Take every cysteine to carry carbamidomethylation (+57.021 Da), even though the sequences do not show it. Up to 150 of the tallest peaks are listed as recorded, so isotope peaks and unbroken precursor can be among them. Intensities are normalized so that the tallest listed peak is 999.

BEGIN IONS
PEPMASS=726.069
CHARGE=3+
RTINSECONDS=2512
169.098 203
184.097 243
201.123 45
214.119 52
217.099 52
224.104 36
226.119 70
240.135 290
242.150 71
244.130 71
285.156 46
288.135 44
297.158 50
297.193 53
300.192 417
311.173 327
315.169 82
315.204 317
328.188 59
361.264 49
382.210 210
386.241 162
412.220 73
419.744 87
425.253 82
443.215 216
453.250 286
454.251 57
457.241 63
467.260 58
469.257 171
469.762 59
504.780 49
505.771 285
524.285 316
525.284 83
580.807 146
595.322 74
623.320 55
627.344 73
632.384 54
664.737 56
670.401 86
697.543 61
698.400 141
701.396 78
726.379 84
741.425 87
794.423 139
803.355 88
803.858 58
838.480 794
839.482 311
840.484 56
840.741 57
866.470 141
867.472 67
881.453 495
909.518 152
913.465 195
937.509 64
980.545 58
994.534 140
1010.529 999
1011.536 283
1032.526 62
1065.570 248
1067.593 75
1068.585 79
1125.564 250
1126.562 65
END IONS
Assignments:
201.123  y2-NH3
214.119  internal AAA
226.119  b3-H2O
240.135  internal AAP
242.150  internal VAA
244.130  b3
285.156  internal AAAA
297.193  y3-H2O
311.173  internal AAAP
315.169  internal GSVA
315.204  y3
382.210  internal PAAAA
386.241  y4
412.220  internal PAAAT
419.744  y10++
453.250  internal PAAAAA
454.251  internal PAAAAA isotope
467.260  b6-H2O
627.344  b8
670.401  y8
741.425  y9
838.480  y10
839.482  y10 isotope
840.484  y10 2nd isotope
866.470  b11
867.472  b11 isotope
909.518  y11
937.509  b12
980.545  y12
1010.529  y25++
1067.593  y13
Putative peptide: VGSVAAAAAPAAATSAAPAAAAAAPAK
Estimated probability: 98%
Formula: C94H158N28O31; Calculated mass: 2175.1648 Da; Matched intensity: 50%; Protein: Large ribosomal subunit protein P2 (rplp2, P22683); Residues whose order the peaks leave open: V1-G2, V4-A8, A9-A11, A13-T14, P25-K27

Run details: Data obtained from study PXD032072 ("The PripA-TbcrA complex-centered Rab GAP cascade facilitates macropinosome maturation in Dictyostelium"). Derived from Dictyostelium discoideum. The digest was prepared with trypsin. Instrument: Q Exactive (fragmentation by HCD).